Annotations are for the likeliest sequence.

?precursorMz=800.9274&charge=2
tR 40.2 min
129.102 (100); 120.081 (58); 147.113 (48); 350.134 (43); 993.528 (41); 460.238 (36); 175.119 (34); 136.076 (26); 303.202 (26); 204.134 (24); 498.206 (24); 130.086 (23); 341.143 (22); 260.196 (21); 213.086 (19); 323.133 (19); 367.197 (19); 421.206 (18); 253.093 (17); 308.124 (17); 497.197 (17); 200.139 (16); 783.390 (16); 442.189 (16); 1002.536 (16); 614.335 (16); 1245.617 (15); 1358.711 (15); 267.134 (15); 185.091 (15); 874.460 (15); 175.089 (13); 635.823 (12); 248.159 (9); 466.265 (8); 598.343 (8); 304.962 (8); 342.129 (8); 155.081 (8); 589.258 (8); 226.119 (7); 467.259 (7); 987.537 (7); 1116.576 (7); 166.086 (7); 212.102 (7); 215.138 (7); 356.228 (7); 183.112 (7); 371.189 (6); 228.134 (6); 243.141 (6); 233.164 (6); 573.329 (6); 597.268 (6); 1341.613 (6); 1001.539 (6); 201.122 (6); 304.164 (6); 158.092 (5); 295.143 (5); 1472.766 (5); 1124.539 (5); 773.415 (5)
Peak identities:
129.102	y1-H2O
130.086	y1-NH3
147.113	y1
226.119	b2-NH3
243.141	b2
260.196	y2
356.228	b3
467.259	b4-H2O
635.823	b11 2+
773.415	y7
874.460	y8
987.537	y9
1116.576	y10
1124.539	b10-NH3
1245.617	y11
1358.711	y12
1472.766	y13
Call: KNIEELTQANEALK (99%)
PTMs: none | Formula: C68H117N19O25 | Calculated monoisotopic mass: 1599.8468 Da | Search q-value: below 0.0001 | Protein match: LEK1 (Cenpf, Q155P7) | Measured neutral mass: 1599.840 Da

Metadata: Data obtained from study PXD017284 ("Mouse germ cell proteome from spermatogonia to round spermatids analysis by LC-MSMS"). Species sampled: Mus musculus. Conditions of this sample: material: male germ cells; time: round spermatids; fraction: fraction 1. Peptides were produced with trypsin as the protease. Run on Q Exactive HF, fragmented with HCD.